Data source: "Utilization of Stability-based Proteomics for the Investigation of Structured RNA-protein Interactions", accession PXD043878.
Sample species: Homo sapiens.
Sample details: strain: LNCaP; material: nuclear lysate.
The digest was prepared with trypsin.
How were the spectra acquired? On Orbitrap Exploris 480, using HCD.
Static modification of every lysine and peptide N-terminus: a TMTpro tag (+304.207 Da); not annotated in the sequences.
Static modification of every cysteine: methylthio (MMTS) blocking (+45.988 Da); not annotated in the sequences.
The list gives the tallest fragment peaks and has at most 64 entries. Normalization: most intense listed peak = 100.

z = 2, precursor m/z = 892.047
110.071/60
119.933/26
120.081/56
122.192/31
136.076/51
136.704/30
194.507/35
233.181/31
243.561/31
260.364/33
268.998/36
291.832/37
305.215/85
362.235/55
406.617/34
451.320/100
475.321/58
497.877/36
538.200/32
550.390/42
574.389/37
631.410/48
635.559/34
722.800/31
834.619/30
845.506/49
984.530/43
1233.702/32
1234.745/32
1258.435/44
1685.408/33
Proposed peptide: GLVGVDQFLVK (prob. 0.99)
Theoretical neutral mass: 1782.0901 Da
Cleavages seen: 7 of 10
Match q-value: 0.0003
Protein match: Elongation factor 2 (EEF2, P13639)
Location: 471-481
Species: Homo sapiens
Neutral mass: 1782.079 Da
Stretches of unproven order: V5-D6, Q7-L9
Ions assigned: 120.081 imm. F, 305.215 cleaved tag, 362.235 b(1), 451.320 y(1), 475.321 b(2), 550.390 y(2), 574.389 b(3), 631.410 b(4), 845.506 b(6)